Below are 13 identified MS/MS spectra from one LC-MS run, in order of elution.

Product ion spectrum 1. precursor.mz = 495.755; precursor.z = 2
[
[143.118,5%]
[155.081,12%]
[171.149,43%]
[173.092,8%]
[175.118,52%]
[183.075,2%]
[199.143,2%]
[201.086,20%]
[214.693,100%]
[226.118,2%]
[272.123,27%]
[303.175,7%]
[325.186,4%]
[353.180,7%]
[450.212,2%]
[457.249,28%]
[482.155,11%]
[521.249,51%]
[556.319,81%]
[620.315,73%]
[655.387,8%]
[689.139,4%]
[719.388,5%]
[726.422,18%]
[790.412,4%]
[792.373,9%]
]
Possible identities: {"EAAVVAM[Oxidation]AGR": "firm, 99%"}
Elemental formula: C40H71N13O14S | Precursor neutral mass: 989.495 Da
Peak identities:
[
[143.118,5%] "?"
[155.081,12%] "?"
[171.149,43%] "int. VV-CO"
[173.092,8%] "a2"
[175.118,52%] "y1"
[183.075,2%] "b2-H2O"
[199.143,2%] "int. VV"
[201.086,20%] "b2"
[214.693,100%] "?"
[226.118,2%] "?"
[272.123,27%] "b3"
[303.175,7%] "y3"
[325.186,4%] "?"
[353.180,7%] "b4-H2O"
[450.212,2%] "y4"
[457.249,28%] "y5-CH4SO"
[482.155,11%] "?"
[521.249,51%] "y5"
[556.319,81%] "y6-CH4SO"
[620.315,73%] "y6"
[655.387,8%] "y7-CH4SO"
[689.139,4%] "?"
[719.388,5%] "y7"
[726.422,18%] "y8-CH4SO"
[790.412,4%] "?"
[792.373,9%] "?"
]

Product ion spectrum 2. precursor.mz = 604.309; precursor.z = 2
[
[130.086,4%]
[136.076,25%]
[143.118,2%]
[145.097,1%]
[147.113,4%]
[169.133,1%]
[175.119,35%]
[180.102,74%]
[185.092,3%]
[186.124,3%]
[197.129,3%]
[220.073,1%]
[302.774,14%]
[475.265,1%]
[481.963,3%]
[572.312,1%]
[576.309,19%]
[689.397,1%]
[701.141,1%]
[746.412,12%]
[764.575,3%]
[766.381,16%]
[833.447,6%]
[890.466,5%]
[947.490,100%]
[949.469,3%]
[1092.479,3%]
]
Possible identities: {"LM[Oxidation]GGSGLTQATR": "firm, 99%"}
Elemental formula: C48H86N16O18S | Precursor neutral mass: 1206.603 Da
Peak identities:
[
[130.086,4%] "?"
[136.076,25%] "?"
[143.118,2%] "?"
[145.097,1%] "?"
[147.113,4%] "?"
[169.133,1%] "?"
[175.119,35%] "y1"
[180.102,74%] "?"
[185.092,3%] "?"
[186.124,3%] "?"
[197.129,3%] "b2-CH4SO"
[220.073,1%] "?"
[302.774,14%] "?"
[475.265,1%] "y4"
[481.963,3%] "?"
[572.312,1%] "parent-CH4SO^2+"
[576.309,19%] "y5"
[689.397,1%] "y6"
[701.141,1%] "?"
[746.412,12%] "y7"
[764.575,3%] "?"
[766.381,16%] "?"
[833.447,6%] "y8"
[890.466,5%] "y9"
[947.490,100%] "y10"
[949.469,3%] "?"
[1092.479,3%] "?"
]

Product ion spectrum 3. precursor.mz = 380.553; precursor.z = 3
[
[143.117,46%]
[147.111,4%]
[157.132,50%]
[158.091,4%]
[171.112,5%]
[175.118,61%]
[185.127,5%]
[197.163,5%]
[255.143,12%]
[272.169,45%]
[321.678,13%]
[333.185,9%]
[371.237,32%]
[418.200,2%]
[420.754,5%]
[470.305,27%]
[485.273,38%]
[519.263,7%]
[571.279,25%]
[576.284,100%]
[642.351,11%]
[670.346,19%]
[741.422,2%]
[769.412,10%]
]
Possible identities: {"GLERDVVVPR": "good, 90%"}
Elemental formula: C49H86N16O15 | Precursor neutral mass: 1138.637 Da
Peak identities:
[
[143.117,46%] "a2"
[147.111,4%] "?"
[157.132,50%] "?"
[158.091,4%] "y1-NH3"
[171.112,5%] "b2"
[175.118,61%] "y1"
[185.127,5%] "?"
[197.163,5%] "?"
[255.143,12%] "y2-NH3"
[272.169,45%] "y2"
[321.678,13%] "?"
[333.185,9%] "?"
[371.237,32%] "y3"
[418.200,2%] "?"
[420.754,5%] "y7^2+"
[470.305,27%] "y4"
[485.273,38%] "y8^2+"
[519.263,7%] "?"
[571.279,25%] "b5"
[576.284,100%] "?"
[642.351,11%] "a6"
[670.346,19%] "b6"
[741.422,2%] "a7"
[769.412,10%] "b7"
]

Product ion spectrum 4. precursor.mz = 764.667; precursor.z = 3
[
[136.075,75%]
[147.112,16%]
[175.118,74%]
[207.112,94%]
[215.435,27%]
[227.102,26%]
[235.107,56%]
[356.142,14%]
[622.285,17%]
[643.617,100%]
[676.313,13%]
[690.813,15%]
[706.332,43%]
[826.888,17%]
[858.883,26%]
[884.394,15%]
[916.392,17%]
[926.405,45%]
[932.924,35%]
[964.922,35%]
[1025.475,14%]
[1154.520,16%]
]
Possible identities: {"AYEPDGM[Oxidation]TPEEFDSFGATRR": "good, 90%"}
Elemental formula: C98H142N26O36S | Precursor neutral mass: 2290.979 Da
Peak identities:
[
[136.075,75%] "Imm-Y"
[147.112,16%] "?"
[175.118,74%] "y1"
[207.112,94%] "a2"
[215.435,27%] "?"
[227.102,26%] "int. EP"
[235.107,56%] "b2"
[356.142,14%] "int. PEE"
[622.285,17%] "?"
[643.617,100%] "y17^3+"
[676.313,13%] "?"
[690.813,15%] "?"
[706.332,43%] "y12^2+"
[826.888,17%] "y15-CH4SO^2+"
[858.883,26%] "y15^2+"
[884.394,15%] "y16-CH4SO^2+"
[916.392,17%] "y16^2+"
[926.405,45%] "?"
[932.924,35%] "y17-CH4SO^2+"
[964.922,35%] "y17^2+"
[1025.475,14%] "?"
[1154.520,16%] "?"
]
Likely also present: FPEEVSYDDDAIK, charge 2, m/z 764.35; its peaks: y1 147.112, y6 676.313, y8 926.405, y9 1025.475, y10 1154.520

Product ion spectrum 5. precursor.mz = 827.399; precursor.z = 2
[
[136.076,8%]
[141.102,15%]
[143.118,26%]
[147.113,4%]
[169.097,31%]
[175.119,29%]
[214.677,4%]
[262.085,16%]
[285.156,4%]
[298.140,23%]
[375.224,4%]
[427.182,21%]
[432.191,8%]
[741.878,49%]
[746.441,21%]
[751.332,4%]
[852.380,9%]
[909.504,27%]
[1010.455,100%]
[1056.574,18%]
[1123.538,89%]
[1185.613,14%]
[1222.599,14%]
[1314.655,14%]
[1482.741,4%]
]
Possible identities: {"GINM[Oxidation]VIGTTGFNEER": "firm, 99%"}
Elemental formula: C69H112N20O25S | Precursor neutral mass: 1652.783 Da
Peak identities:
[
[136.076,8%] "?"
[141.102,15%] "?"
[143.118,26%] "a2"
[147.113,4%] "?"
[169.097,31%] "?"
[175.119,29%] "y1"
[214.677,4%] "?"
[262.085,16%] "int. NM[Oxidation]"
[285.156,4%] "b3"
[298.140,23%] "?"
[375.224,4%] "?"
[427.182,21%] "?"
[432.191,8%] "b4"
[741.878,49%] "?"
[746.441,21%] "?"
[751.332,4%] "y6"
[852.380,9%] "y7"
[909.504,27%] "?"
[1010.455,100%] "y9"
[1056.574,18%] "?"
[1123.538,89%] "y10"
[1185.613,14%] "?"
[1222.599,14%] "y11"
[1314.655,14%] "?"
[1482.741,4%] "?"
]

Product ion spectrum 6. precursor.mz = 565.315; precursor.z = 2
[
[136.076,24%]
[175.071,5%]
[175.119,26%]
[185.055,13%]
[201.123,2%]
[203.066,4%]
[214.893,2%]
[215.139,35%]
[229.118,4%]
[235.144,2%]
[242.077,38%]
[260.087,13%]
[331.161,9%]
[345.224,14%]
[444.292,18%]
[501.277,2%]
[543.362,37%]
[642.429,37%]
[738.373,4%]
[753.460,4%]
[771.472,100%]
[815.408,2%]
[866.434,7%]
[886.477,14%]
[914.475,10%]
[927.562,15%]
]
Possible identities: {"DSGVEVVVGLR": "firm, 99%"}
Elemental formula: C48H84N14O17 | Precursor neutral mass: 1128.615 Da
Peak identities:
[
[136.076,24%] "?"
[175.071,5%] "a2"
[175.119,26%] "y1"
[185.055,13%] "b2-H2O"
[201.123,2%] "int. VE-CO"
[203.066,4%] "b2"
[214.893,2%] "?"
[215.139,35%] "?"
[229.118,4%] "int. VE"
[235.144,2%] "?"
[242.077,38%] "b3-H2O"
[260.087,13%] "b3"
[331.161,9%] "?"
[345.224,14%] "y3"
[444.292,18%] "y4"
[501.277,2%] "?"
[543.362,37%] "y5"
[642.429,37%] "y6"
[738.373,4%] "?"
[753.460,4%] "y7-H2O"
[771.472,100%] "y7"
[815.408,2%] "?"
[866.434,7%] "?"
[886.477,14%] "?"
[914.475,10%] "?"
[927.562,15%] "y9"
]

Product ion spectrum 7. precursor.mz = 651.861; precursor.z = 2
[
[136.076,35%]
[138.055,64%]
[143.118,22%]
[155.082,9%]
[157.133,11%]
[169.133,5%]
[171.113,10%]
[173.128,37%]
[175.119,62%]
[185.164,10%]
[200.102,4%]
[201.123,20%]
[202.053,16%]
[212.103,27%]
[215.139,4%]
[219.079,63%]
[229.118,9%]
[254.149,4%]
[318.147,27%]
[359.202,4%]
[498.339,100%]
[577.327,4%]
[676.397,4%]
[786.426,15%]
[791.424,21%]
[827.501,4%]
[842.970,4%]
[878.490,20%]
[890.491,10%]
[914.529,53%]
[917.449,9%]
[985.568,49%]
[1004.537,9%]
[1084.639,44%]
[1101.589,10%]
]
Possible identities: {"AM[Oxidation]VASTLDPLLR": "firm, 99%"}
Elemental formula: C56H99N15O18S | Precursor neutral mass: 1301.707 Da
Peak identities:
[
[136.076,35%] "?"
[138.055,64%] "?"
[143.118,22%] "int. VA-CO"
[155.082,9%] "b2-CH4SO"
[157.133,11%] "?"
[169.133,5%] "?"
[171.113,10%] "int. VA"
[173.128,37%] "?"
[175.119,62%] "y1"
[185.164,10%] "?"
[200.102,4%] "?"
[201.123,20%] "int. LD-CO"
[202.053,16%] "?"
[212.103,27%] "?"
[215.139,4%] "int. TL"
[219.079,63%] "b2"
[229.118,9%] "int. LD"
[254.149,4%] "b3-CH4SO"
[318.147,27%] "b3"
[359.202,4%] "?"
[498.339,100%] "y4"
[577.327,4%] "?"
[676.397,4%] "?"
[786.426,15%] "?"
[791.424,21%] "?"
[827.501,4%] "y7"
[842.970,4%] "?"
[878.490,20%] "?"
[890.491,10%] "?"
[914.529,53%] "y8"
[917.449,9%] "?"
[985.568,49%] "y9"
[1004.537,9%] "?"
[1084.639,44%] "y10"
[1101.589,10%] "?"
]

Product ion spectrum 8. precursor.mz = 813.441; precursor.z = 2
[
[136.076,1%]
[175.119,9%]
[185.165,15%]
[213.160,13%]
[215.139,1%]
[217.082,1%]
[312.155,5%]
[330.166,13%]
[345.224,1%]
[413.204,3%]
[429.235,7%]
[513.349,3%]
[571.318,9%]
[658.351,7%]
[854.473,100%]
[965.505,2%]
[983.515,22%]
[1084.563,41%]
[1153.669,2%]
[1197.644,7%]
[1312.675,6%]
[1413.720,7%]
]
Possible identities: {"VLTDLTEPVSPELGR": "firm, 99%"}
Elemental formula: C71H120N18O25 | Precursor neutral mass: 1624.867 Da
Peak identities:
[
[136.076,1%] "?"
[175.119,9%] "y1"
[185.165,15%] "a2"
[213.160,13%] "b2"
[215.139,1%] "int. LT"
[217.082,1%] "int. TD"
[312.155,5%] "int. LTD-H2O"
[330.166,13%] "int. LTD"
[345.224,1%] "y3"
[413.204,3%] "int. EPVS"
[429.235,7%] "b4"
[513.349,3%] "?"
[571.318,9%] "y5"
[658.351,7%] "y6"
[854.473,100%] "y8"
[965.505,2%] "y9-H2O"
[983.515,22%] "y9"
[1084.563,41%] "y10"
[1153.669,2%] "?"
[1197.644,7%] "y11"
[1312.675,6%] "y12"
[1413.720,7%] "y13"
]

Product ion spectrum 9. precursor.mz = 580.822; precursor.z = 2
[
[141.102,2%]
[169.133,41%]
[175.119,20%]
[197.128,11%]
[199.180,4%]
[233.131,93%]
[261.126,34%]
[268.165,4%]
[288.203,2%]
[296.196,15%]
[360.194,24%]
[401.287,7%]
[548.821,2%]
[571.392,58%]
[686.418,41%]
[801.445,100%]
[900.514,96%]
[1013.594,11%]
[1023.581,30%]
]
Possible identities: {"M[Oxidation]LVDDGILLR": "firm, 99%"}
Elemental formula: C50H89N13O16S | Precursor neutral mass: 1159.629 Da
Peak identities:
[
[141.102,2%] "?"
[169.133,41%] "?"
[175.119,20%] "y1"
[197.128,11%] "b2-CH4SO"
[199.180,4%] "?"
[233.131,93%] "a2"
[261.126,34%] "b2"
[268.165,4%] "?"
[288.203,2%] "y2"
[296.196,15%] "b3-CH4SO"
[360.194,24%] "b3"
[401.287,7%] "y3"
[548.821,2%] "parent-CH4SO^2+"
[571.392,58%] "y5"
[686.418,41%] "y6"
[801.445,100%] "y7"
[900.514,96%] "y8"
[1013.594,11%] "y9"
[1023.581,30%] "?"
]

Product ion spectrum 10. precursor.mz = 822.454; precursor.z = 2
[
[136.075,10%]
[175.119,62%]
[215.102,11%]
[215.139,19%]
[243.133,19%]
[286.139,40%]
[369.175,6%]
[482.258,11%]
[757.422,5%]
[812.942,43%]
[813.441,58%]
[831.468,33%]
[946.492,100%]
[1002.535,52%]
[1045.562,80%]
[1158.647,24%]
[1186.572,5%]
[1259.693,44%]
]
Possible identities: {"VDAVTLVDGNTLTIGR": "firm, 99%"}
Elemental formula: C70H122N20O25 | Precursor neutral mass: 1642.893 Da
Peak identities:
[
[136.075,10%] "?"
[175.119,62%] "y1"
[215.102,11%] "b2"
[215.139,19%] "int. TL"
[243.133,19%] "?"
[286.139,40%] "b3"
[369.175,6%] "?"
[482.258,11%] "?"
[757.422,5%] "y7-NH3"
[812.942,43%] "?"
[813.441,58%] "b8"
[831.468,33%] "y8"
[946.492,100%] "y9"
[1002.535,52%] "?"
[1045.562,80%] "y10"
[1158.647,24%] "y11"
[1186.572,5%] "?"
[1259.693,44%] "y12"
]

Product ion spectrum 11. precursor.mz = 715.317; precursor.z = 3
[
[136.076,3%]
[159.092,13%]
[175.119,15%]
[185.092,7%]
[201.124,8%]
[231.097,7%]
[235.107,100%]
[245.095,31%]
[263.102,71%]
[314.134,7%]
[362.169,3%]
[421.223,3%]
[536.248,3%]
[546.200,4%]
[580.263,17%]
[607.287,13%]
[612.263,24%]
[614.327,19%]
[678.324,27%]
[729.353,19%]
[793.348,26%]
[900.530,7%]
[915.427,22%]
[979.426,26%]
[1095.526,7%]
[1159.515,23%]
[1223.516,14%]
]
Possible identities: {"DFVTTEVEPM[Oxidation]WDAADVM[Oxidation]R": "firm, 99%"}
Elemental formula: C92H138N22O33S2 | Precursor neutral mass: 2142.929 Da
Peak identities:
[
[136.076,3%] "?"
[159.092,13%] "Imm-W"
[175.119,15%] "y1"
[185.092,7%] "?"
[201.124,8%] "int. VT"
[231.097,7%] "int. TE"
[235.107,100%] "a2"
[245.095,31%] "b2-H2O"
[263.102,71%] "b2"
[314.134,7%] "?"
[362.169,3%] "b3"
[421.223,3%] "y3"
[536.248,3%] "y4"
[546.200,4%] "int. PM[Oxidation]WD"
[580.263,17%] "y10-CH4SO^2+"
[607.287,13%] "y5"
[612.263,24%] "y10^2+"
[614.327,19%] "y6-CH4SO"
[678.324,27%] "y6"
[729.353,19%] "y7-CH4SO"
[793.348,26%] "y7"
[900.530,7%] "?"
[915.427,22%] "y8-CH4SO"
[979.426,26%] "y8"
[1095.526,7%] "?"
[1159.515,23%] "y10-CH4SO"
[1223.516,14%] "y10"
]

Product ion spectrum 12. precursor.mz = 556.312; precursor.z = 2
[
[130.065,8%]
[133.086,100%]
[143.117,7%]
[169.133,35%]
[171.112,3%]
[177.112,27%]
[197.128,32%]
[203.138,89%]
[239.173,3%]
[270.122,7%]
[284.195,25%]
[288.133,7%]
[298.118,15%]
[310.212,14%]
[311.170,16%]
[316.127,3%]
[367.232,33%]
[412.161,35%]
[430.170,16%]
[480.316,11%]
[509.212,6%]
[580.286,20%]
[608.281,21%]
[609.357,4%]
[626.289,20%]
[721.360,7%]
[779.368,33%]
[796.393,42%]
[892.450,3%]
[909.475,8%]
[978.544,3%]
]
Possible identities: {"EWNPVIGLLA": "firm, 99%"}
Elemental formula: C53H82N12O14 | Precursor neutral mass: 1110.609 Da
Peak identities:
[
[130.065,8%] "?"
[133.086,100%] "?"
[143.117,7%] "int. IG-CO"
[169.133,35%] "int. PV-CO"
[171.112,3%] "int. IG"
[177.112,27%] "?"
[197.128,32%] "int. PV"
[203.138,89%] "y2"
[239.173,3%] "?"
[270.122,7%] "?"
[284.195,25%] "int. IGL"
[288.133,7%] "a2"
[298.118,15%] "b2-H2O"
[310.212,14%] "int. PVI"
[311.170,16%] "int. NPV"
[316.127,3%] "b2"
[367.232,33%] "int. PVIG"
[412.161,35%] "b3-H2O"
[430.170,16%] "b3"
[480.316,11%] "int. PVIGL"
[509.212,6%] "b4-H2O"
[580.286,20%] "?"
[608.281,21%] "b5-H2O"
[609.357,4%] "?"
[626.289,20%] "b5"
[721.360,7%] "b6-H2O"
[779.368,33%] "b7-NH3"
[796.393,42%] "b7"
[892.450,3%] "b8-NH3"
[909.475,8%] "b8"
[978.544,3%] "?"
]

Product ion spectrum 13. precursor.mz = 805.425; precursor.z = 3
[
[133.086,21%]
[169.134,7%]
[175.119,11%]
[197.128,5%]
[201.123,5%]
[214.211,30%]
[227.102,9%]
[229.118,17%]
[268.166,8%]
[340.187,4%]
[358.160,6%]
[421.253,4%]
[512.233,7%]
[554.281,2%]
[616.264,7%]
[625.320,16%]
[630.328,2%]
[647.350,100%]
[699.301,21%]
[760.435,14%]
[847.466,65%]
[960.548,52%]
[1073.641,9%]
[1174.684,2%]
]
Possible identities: {"IDEPVAPEIM[Oxidation]ETLLSIPEFVR": "firm, 99%"}
Elemental formula: C109H176N24O35S | Precursor neutral mass: 2413.253 Da
Peak identities:
[
[133.086,21%] "?"
[169.134,7%] "int. PV-CO"
[175.119,11%] "y1"
[197.128,5%] "int. PV"
[201.123,5%] "a2"
[214.211,30%] "?"
[227.102,9%] "int. EP"
[229.118,17%] "b2"
[268.166,8%] "int. PVA"
[340.187,4%] "int. PEI"
[358.160,6%] "b3"
[421.253,4%] "y3"
[512.233,7%] "?"
[554.281,2%] "b5"
[616.264,7%] "int. PEIM[Oxidation]E"
[625.320,16%] "b6"
[630.328,2%] "y5-NH3"
[647.350,100%] "y5"
[699.301,21%] "?"
[760.435,14%] "y6"
[847.466,65%] "y7"
[960.548,52%] "y8"
[1073.641,9%] "y9"
[1174.684,2%] "y10"
]

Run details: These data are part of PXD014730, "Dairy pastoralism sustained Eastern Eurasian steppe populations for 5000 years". Conditions of this sample: organism: Homo sapiens (ancient); material: dental calculus; extract: demineralized, SP3 protein extraction. Protease: trypsin. For these measurements the instrument was Q Exactive.